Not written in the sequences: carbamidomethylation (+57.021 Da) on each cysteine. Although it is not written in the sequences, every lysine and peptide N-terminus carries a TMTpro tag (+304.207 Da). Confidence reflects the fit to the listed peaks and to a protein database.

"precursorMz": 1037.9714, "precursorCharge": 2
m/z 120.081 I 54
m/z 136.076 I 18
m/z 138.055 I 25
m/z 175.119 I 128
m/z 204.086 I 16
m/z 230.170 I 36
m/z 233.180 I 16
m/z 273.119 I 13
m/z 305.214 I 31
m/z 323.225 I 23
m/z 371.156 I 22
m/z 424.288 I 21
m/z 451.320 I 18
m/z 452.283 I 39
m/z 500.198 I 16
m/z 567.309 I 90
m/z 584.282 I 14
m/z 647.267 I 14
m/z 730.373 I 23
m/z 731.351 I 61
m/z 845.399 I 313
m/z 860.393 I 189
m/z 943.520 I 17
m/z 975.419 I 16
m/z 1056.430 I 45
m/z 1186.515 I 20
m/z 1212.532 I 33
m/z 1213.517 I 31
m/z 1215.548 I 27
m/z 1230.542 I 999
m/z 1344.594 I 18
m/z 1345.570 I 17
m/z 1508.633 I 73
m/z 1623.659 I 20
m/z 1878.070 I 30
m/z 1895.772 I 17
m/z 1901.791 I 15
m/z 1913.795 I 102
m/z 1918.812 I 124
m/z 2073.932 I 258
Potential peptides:
1. FDYDPGTDEFFFDR	0.99
PTMs: only the fixed ones
Molecular formula: C91[13C]7H128N18[15N]2O30
Calculated monoisotopic mass: 2073.9281 Da
Error: +0.1 ppm
Bonds covered: 9 of 13
Protein match: Voltage-gated potassium channel KCNC3 (Kcnc3, Q01956)
Residues: 128-141
Species: Rattus norvegicus
Neutral mass: 2073.928 Da
Stretches of unproven order: P5-T7, F11-D13
Marked peaks: 120.081 = immonium F, 136.076 = immonium Y, 175.119 = y1, 273.119 = y2-NH3, 305.214 = intact tag, 371.156 = DPGT internal, 424.288 = a1, 452.283 = b1, 500.198 = PGTDE internal, 567.309 = b2, 584.282 = y4, 647.267 = PGTDEF internal, 730.373 = b3, 731.351 = y5, 845.399 = b4, 860.393 = y6, 975.419 = y7, 1212.532 = y10-H2O, 1213.517 = y10-NH3, 1215.548 = b8, 1230.542 = y10, 1344.594 = b9, 1345.570 = y11, 1508.633 = y12, 1623.659 = y13

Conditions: The sample under study is from Rattus norvegicus. Sample details: material: hippocampus; time: young adult (8 weeks old at start); tmt mix: ethanol gavage and water gavage rats; fraction: 15. The proteins underwent trypsin digestion. Mass spectrometer: Q Exactive HF.